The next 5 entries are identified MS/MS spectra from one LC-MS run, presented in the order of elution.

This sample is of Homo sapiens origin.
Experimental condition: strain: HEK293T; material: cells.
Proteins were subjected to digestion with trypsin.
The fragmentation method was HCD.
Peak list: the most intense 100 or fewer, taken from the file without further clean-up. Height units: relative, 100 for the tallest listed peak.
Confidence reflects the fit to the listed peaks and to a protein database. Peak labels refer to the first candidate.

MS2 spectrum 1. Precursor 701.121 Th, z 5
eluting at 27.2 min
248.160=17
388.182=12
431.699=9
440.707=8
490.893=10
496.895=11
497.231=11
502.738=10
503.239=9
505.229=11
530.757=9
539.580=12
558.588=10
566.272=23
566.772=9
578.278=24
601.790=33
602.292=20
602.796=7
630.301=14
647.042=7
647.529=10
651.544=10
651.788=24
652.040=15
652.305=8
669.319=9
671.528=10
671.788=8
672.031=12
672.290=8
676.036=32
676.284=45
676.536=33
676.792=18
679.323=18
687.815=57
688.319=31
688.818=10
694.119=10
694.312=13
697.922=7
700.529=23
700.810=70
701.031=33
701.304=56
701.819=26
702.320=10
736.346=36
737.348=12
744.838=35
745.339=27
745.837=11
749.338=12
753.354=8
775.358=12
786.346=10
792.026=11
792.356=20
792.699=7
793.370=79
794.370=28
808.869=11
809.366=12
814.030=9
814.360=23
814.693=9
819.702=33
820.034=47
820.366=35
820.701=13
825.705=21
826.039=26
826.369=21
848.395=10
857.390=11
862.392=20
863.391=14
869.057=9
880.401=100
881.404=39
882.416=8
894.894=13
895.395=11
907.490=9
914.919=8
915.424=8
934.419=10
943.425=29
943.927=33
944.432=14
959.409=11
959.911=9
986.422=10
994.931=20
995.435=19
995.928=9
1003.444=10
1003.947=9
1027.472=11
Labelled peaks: 248.160 is y2, 578.278 is y5, 679.323 is y6, 736.346 is y7, 793.370 is y8, 880.401 is y9, 440.707 is y9²⁺, 1027.472 is y10, 857.390 is y16²⁺, 914.919 is y17²⁺, 943.425 is y18²⁺, 505.229 is b5, 530.757 is b10²⁺, 566.272 is b11²⁺, 601.790 is b12²⁺, 630.301 is b13²⁺, 687.815 is b14²⁺, 744.838 is b15²⁺, 496.895 is b15³⁺, 808.869 is b16²⁺, 539.580 is b16³⁺, 558.588 is b17³⁺, 894.894 is b18²⁺, 959.409 is b19²⁺, 994.931 is b20²⁺, 749.338 is b22³⁺, 792.026 is b23³⁺, 825.705 is b24³⁺, 775.358 is y8-H2O, 388.182 is y8-H2O²⁺, 862.392 is y9-H2O, 431.699 is y9-H2O²⁺, 848.395 is y16-H2O²⁺, 934.419 is y18-H2O²⁺, 986.422 is b20-NH3²⁺, 497.231 is b15³⁺ iso1, 566.772 is b11²⁺ iso1, 602.292 is b12²⁺ iso1, 602.796 is b12²⁺ iso2, 688.319 is b14²⁺ iso1, 688.818 is b14²⁺ iso2, 737.348 is y7 iso1, 745.339 is b15²⁺ iso1, 745.837 is b15²⁺ iso2, 792.356 is b23³⁺ iso1, 794.370 is y8 iso1, 809.366 is b16²⁺ iso1, 826.039 is b24³⁺ iso1, 826.369 is b24³⁺ iso2, 863.391 is y9-H2O iso1, 881.404 is y9 iso1, 895.395 is b18²⁺ iso1, 915.424 is y17²⁺ iso1, 943.927 is y18²⁺ iso1, 944.432 is y18²⁺ iso2, 959.911 is b19²⁺ iso1, 995.435 is b20²⁺ iso1, 995.928 is b20²⁺ iso2
Call: SSSKDSRPSQAAGDNQGDEAKEQTFSGGTSQDTK (firm)
Mods: none
Formula: C138H221N45O62
Share of listed intensity explained: 60%

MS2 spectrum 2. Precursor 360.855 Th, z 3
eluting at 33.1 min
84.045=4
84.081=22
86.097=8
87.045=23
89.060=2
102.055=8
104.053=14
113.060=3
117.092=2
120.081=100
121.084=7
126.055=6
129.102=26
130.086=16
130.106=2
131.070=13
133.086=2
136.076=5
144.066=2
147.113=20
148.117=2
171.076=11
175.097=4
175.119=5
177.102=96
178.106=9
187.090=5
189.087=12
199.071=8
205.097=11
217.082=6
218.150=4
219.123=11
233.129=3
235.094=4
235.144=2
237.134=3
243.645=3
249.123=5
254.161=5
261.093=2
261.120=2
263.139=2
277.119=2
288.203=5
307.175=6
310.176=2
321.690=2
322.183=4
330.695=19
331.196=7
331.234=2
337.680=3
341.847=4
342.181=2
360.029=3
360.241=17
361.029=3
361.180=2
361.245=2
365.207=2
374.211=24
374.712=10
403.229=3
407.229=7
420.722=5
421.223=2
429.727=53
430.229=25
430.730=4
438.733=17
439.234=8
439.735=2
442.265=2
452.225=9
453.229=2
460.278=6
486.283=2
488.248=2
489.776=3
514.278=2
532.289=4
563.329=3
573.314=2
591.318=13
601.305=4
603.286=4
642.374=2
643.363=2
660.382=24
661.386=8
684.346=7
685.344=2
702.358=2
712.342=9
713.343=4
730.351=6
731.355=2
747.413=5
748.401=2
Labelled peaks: 147.113 is y1, 310.176 is y2, 407.229 is y3, 563.329 is y4, 660.382 is y5, 330.695 is y5²⁺, 747.413 is y6, 374.211 is y6²⁺, 438.733 is y7²⁺, 341.847 is y8³⁺, 205.097 is b2, 129.102 is y1-H2O, 130.086 is y1-NH3, 643.363 is y5-NH3, 322.183 is y5-NH3²⁺, 365.207 is y6-H2O²⁺, 429.727 is y7-H2O²⁺, 177.102 is a2, 189.087 is internal ES-CO, 199.071 is internal ES-H2O, 217.082 is internal ES, 249.123 is internal FE-CO, 254.161 is internal PR, 277.119 is internal FE, 514.278 is internal PRPY, 84.045 is Imm-E-H2O, 84.081 is Imm-K-NH3, 102.055 is Imm-E, 120.081 is Imm-F, 136.076 is Imm-Y, 121.084 is Imm-F iso1, 130.106 is y1-H2O iso1, 148.117 is y1 iso1, 178.106 is a2 iso1, 331.196 is y5²⁺ iso1, 342.181 is y8³⁺ iso1, 374.712 is y6²⁺ iso1, 430.229 is y7-H2O²⁺ iso1, 430.730 is y7-H2O²⁺ iso2, 439.234 is y7²⁺ iso1, 439.735 is y7²⁺ iso2, 661.386 is y5 iso1
Call: GFESPRPYK (firm)
Mods: none
Formula: C50H73N13O14
Share of listed intensity explained: 69%

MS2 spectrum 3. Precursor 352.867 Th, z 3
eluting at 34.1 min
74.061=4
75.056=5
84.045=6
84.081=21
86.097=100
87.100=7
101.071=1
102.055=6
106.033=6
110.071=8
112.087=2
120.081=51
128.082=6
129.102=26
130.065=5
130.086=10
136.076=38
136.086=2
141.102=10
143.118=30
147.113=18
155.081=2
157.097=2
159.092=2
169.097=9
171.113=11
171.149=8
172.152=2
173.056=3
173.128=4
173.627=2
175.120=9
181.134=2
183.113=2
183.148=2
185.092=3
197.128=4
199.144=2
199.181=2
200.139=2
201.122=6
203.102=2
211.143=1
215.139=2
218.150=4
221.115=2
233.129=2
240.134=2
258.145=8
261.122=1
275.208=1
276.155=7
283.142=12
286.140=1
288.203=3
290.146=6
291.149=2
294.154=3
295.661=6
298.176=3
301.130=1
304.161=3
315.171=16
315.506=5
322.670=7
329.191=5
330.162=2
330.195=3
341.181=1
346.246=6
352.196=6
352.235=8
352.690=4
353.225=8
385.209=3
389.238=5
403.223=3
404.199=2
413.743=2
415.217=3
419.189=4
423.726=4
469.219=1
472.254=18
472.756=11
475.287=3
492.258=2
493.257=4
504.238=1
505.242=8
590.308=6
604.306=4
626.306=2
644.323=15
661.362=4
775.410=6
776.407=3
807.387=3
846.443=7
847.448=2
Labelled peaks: 147.113 is y1, 74.061 is y1²⁺, 275.208 is y2, 346.246 is y3, 173.627 is y3²⁺, 475.287 is y4, 661.362 is y5, 775.410 is y6, 846.443 is y7, 423.726 is y7²⁺, 472.254 is y8²⁺, 315.171 is y8³⁺, 211.143 is b2, 129.102 is y1-H2O, 130.086 is y1-NH3, 322.670 is y5-NH3²⁺, 415.217 is y7-NH3²⁺, 183.148 is a2, 283.142 is internal PAN, 469.219 is internal PANW, 84.045 is Imm-E-H2O, 84.081 is Imm-K-NH3, 86.097 is Imm-L/I, 102.055 is Imm-E, 159.092 is Imm-W, 87.100 is Imm-L/I iso1, 315.506 is y8³⁺ iso1, 472.756 is y8²⁺ iso1, 776.407 is y6 iso1, 847.448 is y7 iso1
Call: LPANWEAKK (firm)
Mods: none
Formula: C49H77N13O13
Share of listed intensity explained: 44%

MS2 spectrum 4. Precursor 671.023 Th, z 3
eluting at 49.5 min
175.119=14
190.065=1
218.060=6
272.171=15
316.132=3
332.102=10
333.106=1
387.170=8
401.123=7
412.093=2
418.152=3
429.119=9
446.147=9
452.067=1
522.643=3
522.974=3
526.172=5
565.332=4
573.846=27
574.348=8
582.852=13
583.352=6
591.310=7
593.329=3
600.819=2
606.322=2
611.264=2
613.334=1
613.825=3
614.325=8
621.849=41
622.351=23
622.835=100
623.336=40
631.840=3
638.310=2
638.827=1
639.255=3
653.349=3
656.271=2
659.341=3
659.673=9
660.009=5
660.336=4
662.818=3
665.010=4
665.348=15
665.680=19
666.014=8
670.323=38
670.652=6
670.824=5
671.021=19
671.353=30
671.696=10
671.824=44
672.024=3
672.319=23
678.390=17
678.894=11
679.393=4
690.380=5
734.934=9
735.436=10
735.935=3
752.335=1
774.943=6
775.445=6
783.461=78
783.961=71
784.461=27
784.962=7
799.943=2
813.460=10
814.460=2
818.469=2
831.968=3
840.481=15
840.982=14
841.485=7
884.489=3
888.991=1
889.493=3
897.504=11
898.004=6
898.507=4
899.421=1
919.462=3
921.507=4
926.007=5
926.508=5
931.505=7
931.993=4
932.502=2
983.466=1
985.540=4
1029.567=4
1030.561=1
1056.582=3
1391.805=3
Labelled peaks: 175.119 is y1, 591.310 is y5, 690.380 is y6, 818.469 is y7, 1029.567 is y9, 621.849 is y11²⁺, 678.390 is y12²⁺, 734.934 is y13²⁺, 783.461 is y14²⁺, 840.481 is y15²⁺, 897.504 is y16²⁺, 926.007 is y17²⁺, 218.060 is b2, 332.102 is b3, 446.147 is b4, 613.334 is y11-NH3²⁺, 774.943 is y14-NH3²⁺, 831.968 is y15-NH3²⁺, 888.991 is y16-NH3²⁺, 429.119 is b4-NH3, 526.172 is b5-NH3, 639.255 is b6-NH3, 752.335 is b7-NH3, 190.065 is a2, 418.152 is a4, 665.010 is prec-H2O³⁺, 665.348 is prec-NH3³⁺, 671.021 is prec³⁺, 333.106 is b3 iso1, 622.351 is y11²⁺ iso1, 665.680 is prec-NH3³⁺ iso1, 666.014 is prec-NH3³⁺ iso2, 671.353 is prec³⁺ iso1, 678.894 is y12²⁺ iso1, 679.393 is y12²⁺ iso2, 735.436 is y13²⁺ iso1, 735.935 is y13²⁺ iso2, 775.445 is y14-NH3²⁺ iso1, 783.961 is y14²⁺ iso1, 784.461 is y14²⁺ iso2, 784.962 is y14²⁺ iso3, 840.982 is y15²⁺ iso1, 841.485 is y15²⁺ iso2, 889.493 is y16-NH3²⁺ iso1, 898.004 is y16²⁺ iso1, 898.507 is y16²⁺ iso2, 926.508 is y17²⁺ iso1, 1030.561 is y9 iso1
Call: C(+57.02)GNNPLIGRPNKVTTVDR (firm)
Mods: carbamidomethylation on C1
Formula: C83H143N29O27S
Share of listed intensity explained: 54%

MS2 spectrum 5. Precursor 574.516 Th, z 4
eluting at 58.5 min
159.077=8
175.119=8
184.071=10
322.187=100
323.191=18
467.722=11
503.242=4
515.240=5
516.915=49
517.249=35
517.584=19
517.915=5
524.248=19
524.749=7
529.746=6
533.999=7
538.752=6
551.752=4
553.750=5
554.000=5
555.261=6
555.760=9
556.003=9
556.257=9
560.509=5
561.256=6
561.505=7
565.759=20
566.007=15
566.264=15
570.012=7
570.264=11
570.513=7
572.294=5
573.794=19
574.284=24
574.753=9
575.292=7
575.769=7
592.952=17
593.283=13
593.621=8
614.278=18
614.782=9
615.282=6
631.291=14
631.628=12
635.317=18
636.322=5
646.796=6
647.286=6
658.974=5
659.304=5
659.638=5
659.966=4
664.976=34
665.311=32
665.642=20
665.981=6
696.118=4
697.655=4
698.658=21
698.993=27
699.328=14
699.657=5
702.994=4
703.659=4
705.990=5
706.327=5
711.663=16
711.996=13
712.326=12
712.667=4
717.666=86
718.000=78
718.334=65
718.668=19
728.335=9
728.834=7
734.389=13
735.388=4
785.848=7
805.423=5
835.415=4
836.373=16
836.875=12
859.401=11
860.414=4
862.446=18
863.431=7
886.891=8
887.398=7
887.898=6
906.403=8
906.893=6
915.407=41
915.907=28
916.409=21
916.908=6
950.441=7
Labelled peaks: 175.119 is y1, 322.187 is y2, 524.248 is y4, 859.401 is y7, 516.915 is y12³⁺, 555.261 is y13³⁺, 592.952 is y14³⁺, 631.291 is y15³⁺, 664.976 is y16³⁺, 698.658 is y17³⁺, 717.666 is y18³⁺, 184.071 is b3-H2O, 614.278 is b7-H2O, 570.012 is prec-H2O⁴⁺, 570.264 is prec-NH3⁴⁺, 159.077 is internal GT, 323.191 is y2 iso1, 517.249 is y12³⁺ iso1, 517.584 is y12³⁺ iso2, 517.915 is y12³⁺ iso3, 570.513 is prec-NH3⁴⁺ iso1, 593.283 is y14³⁺ iso1, 593.621 is y14³⁺ iso2, 615.282 is b7-H2O iso1, 631.628 is y15³⁺ iso1, 665.311 is y16³⁺ iso1, 665.642 is y16³⁺ iso2, 665.981 is y16³⁺ iso3, 698.993 is y17³⁺ iso1, 699.328 is y17³⁺ iso2, 699.657 is y17³⁺ iso3, 718.000 is y18³⁺ iso1, 718.334 is y18³⁺ iso2, 718.668 is y18³⁺ iso3
Call: GSGTTDLDFRDRDTPHSDFR (firm)
Mods: none
Formula: C95H143N31O36
Share of listed intensity explained: 57%